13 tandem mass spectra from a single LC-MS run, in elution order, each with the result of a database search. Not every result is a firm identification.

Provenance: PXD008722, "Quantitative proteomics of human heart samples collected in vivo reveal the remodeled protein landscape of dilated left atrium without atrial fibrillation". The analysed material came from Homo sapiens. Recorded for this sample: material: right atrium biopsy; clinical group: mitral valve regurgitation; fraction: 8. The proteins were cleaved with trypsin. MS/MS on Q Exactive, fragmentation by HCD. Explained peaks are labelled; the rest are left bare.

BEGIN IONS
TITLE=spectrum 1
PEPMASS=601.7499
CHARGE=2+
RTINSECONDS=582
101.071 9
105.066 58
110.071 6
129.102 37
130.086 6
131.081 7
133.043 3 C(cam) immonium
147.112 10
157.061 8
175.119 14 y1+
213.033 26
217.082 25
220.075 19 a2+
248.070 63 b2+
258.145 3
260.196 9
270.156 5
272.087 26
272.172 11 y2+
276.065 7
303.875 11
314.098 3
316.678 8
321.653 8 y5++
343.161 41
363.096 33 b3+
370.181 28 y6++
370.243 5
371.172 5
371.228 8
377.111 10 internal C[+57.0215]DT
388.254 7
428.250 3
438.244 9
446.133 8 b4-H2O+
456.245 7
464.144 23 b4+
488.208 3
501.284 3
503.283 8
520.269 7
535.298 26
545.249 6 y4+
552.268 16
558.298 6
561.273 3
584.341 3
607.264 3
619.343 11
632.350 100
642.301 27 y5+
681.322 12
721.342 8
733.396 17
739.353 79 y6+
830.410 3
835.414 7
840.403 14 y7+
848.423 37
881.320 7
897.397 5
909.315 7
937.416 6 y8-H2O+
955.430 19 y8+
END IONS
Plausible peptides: {"SC[+57.0215]DTPPP[+15.9949]C[+57.0215]PR": 0.65, "SC[+57.0215]DTPPPC[+57.0215]P[+15.9949]R": 0.05}
These differ only in where the modification sits.
Observed mass: 1201.485 Da

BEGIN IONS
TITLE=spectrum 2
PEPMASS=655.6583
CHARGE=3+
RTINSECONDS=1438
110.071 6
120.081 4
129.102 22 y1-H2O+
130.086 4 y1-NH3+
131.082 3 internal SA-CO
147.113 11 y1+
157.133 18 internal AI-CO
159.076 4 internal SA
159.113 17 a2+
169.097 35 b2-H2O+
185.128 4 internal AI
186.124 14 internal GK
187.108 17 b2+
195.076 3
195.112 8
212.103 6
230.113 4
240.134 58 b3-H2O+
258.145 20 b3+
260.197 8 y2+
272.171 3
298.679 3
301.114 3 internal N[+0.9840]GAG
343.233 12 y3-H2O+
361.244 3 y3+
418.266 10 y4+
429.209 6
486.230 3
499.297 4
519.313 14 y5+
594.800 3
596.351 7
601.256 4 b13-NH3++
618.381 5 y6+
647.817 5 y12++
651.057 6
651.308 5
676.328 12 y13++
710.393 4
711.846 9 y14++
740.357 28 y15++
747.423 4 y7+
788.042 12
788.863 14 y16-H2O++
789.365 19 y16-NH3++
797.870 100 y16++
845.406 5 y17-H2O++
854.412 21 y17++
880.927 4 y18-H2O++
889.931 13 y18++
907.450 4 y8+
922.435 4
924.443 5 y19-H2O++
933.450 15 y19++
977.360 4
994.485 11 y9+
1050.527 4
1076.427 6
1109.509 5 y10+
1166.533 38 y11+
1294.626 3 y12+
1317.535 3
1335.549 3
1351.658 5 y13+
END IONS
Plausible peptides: {"VSAIN[+0.9840]GAGKGDSC[+57.0215]EVTGTIK": 0.99}
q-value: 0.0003; Species: Homo sapiens; Observed mass: 1963.953 Da

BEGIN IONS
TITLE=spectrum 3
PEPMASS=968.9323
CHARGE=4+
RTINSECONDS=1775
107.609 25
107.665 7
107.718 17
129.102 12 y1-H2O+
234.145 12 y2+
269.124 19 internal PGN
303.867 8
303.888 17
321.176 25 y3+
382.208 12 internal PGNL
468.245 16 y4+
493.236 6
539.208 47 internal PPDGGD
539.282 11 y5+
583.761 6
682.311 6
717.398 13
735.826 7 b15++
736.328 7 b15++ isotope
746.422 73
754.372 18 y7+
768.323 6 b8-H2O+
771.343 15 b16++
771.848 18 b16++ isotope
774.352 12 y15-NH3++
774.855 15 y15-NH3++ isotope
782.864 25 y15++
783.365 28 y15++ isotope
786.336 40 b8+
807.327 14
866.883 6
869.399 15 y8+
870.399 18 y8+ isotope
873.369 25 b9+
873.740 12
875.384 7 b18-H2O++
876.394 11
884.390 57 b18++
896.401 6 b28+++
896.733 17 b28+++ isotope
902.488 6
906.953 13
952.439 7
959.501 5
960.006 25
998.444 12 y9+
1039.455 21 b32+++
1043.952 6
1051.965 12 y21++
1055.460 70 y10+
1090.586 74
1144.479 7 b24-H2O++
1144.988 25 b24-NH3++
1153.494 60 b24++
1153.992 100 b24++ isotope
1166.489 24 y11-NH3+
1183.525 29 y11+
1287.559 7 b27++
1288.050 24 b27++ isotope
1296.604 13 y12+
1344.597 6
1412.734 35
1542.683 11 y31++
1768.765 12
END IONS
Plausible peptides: {"EGSRSPGDSPGGKEEAPEPPDGGDPGNLQGEDSQAFSSK isolated at M+3": 0.90}
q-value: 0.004; Species: Homo sapiens; Observed mass: 3871.700 Da (M+3 peak)

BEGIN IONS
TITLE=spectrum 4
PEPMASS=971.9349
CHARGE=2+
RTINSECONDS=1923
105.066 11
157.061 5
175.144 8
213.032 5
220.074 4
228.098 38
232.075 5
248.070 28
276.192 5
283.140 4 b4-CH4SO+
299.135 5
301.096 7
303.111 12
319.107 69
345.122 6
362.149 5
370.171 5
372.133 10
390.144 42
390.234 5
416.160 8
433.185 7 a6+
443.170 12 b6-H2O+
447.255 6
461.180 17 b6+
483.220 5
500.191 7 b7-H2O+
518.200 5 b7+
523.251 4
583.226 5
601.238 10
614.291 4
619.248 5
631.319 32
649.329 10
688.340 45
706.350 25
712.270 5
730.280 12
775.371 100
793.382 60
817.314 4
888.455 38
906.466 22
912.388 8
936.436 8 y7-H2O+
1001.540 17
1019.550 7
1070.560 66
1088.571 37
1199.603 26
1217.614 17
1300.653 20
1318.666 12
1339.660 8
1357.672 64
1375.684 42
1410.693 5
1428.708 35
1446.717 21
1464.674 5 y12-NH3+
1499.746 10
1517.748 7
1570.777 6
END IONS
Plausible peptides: {"M[+15.9949]AGAGGGNDIQWC[+57.0215]FSQVK isolated at M+1": 0.35}
Observed mass: 1941.855 Da (M+1 peak)

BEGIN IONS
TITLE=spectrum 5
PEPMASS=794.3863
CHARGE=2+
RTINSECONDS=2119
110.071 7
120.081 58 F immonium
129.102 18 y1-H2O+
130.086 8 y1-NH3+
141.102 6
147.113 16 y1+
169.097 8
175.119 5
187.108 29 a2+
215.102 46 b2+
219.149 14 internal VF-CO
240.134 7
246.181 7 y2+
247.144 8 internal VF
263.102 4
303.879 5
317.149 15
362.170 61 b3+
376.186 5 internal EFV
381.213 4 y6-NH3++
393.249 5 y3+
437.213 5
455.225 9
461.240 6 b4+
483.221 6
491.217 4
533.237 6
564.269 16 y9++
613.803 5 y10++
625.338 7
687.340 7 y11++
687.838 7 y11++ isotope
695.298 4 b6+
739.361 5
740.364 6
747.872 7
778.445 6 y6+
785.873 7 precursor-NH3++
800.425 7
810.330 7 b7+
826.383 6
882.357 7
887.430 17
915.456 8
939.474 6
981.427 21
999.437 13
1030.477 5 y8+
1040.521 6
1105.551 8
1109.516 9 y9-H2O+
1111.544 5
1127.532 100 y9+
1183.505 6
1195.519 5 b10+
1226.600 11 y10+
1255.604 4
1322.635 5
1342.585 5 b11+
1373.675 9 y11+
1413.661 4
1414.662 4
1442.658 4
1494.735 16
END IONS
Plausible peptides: {"DVFVPDDKQEFVK and a sodium ion in place of a proton (+21.982 Da), position not fixed by the fragments": 0.90}
Species: Homo sapiens; Observed mass: 1586.758 Da

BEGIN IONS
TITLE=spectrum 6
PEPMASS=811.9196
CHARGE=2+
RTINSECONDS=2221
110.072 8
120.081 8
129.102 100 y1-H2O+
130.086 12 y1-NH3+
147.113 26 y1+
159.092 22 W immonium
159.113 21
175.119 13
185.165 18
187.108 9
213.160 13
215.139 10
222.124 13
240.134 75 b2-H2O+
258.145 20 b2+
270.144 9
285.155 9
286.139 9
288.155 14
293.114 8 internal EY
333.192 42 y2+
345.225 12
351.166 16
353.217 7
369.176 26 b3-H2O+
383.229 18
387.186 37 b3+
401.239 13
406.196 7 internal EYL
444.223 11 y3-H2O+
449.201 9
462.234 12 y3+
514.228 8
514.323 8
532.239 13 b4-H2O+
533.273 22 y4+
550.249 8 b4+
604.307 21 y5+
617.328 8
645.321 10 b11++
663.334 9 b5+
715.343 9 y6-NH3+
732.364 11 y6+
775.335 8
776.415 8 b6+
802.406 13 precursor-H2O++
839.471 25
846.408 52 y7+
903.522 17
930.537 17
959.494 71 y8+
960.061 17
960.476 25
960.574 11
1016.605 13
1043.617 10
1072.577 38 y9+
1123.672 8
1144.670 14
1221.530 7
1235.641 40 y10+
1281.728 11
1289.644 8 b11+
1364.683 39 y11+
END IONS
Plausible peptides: {"EKEYLLNQAAEWK isolated at M+1": 0.99}
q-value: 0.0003; Species: Homo sapiens; Observed mass: 1621.825 Da (M+1 peak)

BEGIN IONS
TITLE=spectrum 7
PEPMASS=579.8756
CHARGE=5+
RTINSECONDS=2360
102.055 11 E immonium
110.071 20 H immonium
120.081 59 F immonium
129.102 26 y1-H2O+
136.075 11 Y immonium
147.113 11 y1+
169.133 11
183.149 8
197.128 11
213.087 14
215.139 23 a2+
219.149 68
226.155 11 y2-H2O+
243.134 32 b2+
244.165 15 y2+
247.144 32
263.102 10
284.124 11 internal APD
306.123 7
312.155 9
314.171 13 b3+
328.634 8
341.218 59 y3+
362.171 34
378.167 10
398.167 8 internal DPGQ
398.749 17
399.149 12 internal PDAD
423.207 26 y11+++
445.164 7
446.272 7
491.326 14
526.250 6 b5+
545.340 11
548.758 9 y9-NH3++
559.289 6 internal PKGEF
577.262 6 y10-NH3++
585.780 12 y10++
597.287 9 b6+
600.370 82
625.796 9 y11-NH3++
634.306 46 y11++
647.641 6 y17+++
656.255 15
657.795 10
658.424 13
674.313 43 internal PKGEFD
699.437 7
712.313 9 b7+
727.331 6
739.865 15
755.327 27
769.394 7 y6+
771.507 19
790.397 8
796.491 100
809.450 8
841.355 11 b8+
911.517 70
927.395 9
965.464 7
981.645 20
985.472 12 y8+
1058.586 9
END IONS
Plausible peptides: {"LEAPDADELPKGEFDPGQDTYQHPPK isolated at M+1": 0.99}
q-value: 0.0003; Species: Homo sapiens; Observed mass: 2894.342 Da (M+1 peak)

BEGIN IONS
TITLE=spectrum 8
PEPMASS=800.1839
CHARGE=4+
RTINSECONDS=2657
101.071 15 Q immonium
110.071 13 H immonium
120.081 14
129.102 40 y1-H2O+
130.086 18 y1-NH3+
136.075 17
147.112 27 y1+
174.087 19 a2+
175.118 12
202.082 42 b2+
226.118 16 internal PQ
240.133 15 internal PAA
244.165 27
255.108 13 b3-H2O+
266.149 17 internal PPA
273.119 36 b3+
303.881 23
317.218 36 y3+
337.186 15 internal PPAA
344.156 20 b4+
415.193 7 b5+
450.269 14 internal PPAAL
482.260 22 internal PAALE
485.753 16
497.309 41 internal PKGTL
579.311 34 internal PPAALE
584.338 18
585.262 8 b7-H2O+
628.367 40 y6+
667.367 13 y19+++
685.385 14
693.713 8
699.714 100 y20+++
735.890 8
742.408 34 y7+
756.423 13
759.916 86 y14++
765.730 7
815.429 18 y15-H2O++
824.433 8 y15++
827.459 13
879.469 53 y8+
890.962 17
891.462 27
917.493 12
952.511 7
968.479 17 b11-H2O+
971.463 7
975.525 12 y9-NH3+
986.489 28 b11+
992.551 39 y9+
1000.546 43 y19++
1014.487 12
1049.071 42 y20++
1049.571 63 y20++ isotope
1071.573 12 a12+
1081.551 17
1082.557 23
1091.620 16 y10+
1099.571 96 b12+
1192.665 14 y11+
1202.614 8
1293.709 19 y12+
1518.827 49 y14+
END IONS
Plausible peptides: {"NSAAATSPKGTLPPAALEPQTTVIHNPVDGIK isolated at M+2": 0.99}
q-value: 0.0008; Species: Homo sapiens; Observed mass: 3196.706 Da (M+2 peak)

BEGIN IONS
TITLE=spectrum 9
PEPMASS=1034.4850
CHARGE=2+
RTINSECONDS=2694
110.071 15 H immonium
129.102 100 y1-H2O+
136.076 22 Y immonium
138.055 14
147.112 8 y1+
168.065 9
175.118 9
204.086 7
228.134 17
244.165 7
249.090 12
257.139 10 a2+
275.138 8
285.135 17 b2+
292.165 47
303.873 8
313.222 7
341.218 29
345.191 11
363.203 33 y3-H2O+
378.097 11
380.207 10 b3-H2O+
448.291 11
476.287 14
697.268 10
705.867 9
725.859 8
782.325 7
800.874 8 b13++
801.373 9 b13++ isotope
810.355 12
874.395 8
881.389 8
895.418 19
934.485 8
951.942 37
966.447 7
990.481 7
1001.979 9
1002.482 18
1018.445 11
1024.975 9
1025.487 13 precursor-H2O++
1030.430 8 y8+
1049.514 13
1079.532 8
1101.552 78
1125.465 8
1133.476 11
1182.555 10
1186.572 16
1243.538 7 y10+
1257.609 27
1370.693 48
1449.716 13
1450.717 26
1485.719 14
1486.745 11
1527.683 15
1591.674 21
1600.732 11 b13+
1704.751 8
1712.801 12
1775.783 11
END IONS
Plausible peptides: {"HFIEQGINVC[+57.0215]LC[+57.0215]Q[+0.9840]SYAK": 0.60}
Observed mass: 2066.955 Da

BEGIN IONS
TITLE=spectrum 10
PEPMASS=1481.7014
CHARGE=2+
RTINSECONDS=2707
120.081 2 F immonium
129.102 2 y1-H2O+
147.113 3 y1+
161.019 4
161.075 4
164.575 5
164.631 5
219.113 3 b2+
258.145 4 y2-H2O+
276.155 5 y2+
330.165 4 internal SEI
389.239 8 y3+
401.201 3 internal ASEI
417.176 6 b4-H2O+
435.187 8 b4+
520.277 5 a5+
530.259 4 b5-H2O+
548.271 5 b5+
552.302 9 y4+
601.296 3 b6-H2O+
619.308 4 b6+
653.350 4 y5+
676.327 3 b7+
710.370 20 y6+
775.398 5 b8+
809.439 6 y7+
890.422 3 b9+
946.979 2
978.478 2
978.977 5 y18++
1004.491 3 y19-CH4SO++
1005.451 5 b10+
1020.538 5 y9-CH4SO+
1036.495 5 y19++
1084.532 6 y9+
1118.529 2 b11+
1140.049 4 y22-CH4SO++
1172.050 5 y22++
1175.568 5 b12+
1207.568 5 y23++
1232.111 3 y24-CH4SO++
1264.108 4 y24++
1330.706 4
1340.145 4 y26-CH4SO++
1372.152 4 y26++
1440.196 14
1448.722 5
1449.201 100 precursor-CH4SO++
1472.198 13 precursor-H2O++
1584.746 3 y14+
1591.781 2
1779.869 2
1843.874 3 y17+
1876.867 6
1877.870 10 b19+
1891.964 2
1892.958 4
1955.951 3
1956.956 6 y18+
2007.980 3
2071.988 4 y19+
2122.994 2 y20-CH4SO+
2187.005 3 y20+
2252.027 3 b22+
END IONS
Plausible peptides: {"FASEIAGVDDLGTTGRGN[+0.9840]DM[+15.9949]QVGTYIEK isolated at M+1": 0.80, "FASEIAGVDDLGTTGRGNDM[+15.9949]Q[+0.9840]VGTYIEK isolated at M+1": 0.05}
Species: Homo sapiens; Observed mass: 2961.388 Da (M+1 peak)

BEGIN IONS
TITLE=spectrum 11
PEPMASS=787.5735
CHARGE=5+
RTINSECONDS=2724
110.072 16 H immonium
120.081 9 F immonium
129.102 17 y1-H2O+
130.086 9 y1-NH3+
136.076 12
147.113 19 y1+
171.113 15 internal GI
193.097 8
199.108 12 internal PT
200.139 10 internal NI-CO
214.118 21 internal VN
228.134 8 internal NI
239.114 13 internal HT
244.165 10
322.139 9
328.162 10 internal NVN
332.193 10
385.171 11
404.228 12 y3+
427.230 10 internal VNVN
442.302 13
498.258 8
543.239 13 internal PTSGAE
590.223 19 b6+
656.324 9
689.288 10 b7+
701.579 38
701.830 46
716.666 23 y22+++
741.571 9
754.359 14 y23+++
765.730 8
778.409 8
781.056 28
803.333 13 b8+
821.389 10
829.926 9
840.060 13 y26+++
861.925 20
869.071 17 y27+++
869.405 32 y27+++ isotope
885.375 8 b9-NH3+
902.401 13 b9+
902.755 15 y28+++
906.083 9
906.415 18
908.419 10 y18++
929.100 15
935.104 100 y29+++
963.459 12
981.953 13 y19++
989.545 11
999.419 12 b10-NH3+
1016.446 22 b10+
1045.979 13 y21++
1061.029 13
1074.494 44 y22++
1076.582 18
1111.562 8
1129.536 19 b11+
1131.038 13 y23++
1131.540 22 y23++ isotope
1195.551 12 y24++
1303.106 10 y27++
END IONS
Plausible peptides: {"GSDC[+57.0215]GIVNVNIPTSGAEIGGAFGGEKHTGGGRESGSDAWK isolated at M+2": 0.90}
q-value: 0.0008; Species: Homo sapiens; Observed mass: 3932.831 Da (M+2 peak)

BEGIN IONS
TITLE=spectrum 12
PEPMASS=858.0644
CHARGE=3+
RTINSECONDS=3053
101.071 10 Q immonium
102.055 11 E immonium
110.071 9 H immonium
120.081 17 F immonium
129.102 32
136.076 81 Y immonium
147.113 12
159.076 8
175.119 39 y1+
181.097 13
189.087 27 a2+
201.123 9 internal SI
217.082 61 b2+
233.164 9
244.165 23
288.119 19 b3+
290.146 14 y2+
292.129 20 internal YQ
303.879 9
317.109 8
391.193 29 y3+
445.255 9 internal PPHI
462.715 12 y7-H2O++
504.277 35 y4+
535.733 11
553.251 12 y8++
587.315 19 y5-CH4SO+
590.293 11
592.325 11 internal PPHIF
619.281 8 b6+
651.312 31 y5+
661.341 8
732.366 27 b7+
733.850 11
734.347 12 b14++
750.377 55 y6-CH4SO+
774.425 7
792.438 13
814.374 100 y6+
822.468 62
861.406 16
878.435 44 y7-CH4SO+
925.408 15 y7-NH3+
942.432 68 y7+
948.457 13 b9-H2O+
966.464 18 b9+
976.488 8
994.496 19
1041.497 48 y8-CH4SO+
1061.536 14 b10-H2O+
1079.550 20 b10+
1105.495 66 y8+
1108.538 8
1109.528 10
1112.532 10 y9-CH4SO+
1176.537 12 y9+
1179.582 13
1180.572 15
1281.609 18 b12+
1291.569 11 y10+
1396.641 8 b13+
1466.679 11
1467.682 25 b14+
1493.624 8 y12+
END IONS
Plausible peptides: {"SEAPPHIFSISDN[+0.9840]AYQYM[+15.9949]LTDR": 0.80, "SEAPPHIFSISDNAYQYM[+15.9949]LTDR isolated at M+1": 0.20}
The extra dalton could be deamidation or an isotope peak.
Observed mass: 2571.171 Da

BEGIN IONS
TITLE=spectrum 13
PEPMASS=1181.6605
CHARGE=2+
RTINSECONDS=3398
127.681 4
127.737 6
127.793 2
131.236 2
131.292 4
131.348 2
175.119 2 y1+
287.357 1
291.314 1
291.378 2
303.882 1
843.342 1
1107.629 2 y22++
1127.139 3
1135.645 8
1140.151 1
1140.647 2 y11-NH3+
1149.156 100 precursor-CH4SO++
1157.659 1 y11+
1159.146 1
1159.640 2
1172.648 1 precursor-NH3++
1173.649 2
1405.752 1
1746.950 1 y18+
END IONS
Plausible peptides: {"M[+15.9949]RVLVGGGTGFIGTALTQLLNAR isolated at M+1": 0.60}
Observed mass: 2361.306 Da (M+1 peak)